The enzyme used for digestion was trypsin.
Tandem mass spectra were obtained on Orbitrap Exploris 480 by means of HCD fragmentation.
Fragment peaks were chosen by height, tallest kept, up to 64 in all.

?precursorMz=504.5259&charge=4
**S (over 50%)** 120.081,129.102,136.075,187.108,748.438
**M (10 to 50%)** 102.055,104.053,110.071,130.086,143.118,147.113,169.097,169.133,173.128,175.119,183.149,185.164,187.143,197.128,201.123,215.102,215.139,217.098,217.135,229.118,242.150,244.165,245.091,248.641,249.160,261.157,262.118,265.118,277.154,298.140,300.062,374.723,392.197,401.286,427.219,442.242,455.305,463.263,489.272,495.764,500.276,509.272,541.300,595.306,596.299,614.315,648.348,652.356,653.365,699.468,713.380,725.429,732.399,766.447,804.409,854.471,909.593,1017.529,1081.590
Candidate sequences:
* GVKVDDVATLYEGLIHGTK, probability 90%
Theoretical neutral mass: 2014.0735 Da
Intensity explained: 29%
Cleavages seen: 8 of 18
Observed mass: 2014.074 Da
Labelled peaks: 102.055 = imm E, 110.071 = imm H, 129.102 = a2, 130.086 = y1-17, 136.075 = imm Y, 147.113 = y1, 442.242 = y4, 500.276 = precursor-17(4+), 509.272 = y9(2+), 596.299 = b6-18, 614.315 = b6, 653.365 = y18(3+), 713.380 = b7, 725.429 = y7, 854.471 = y8, 1017.529 = y9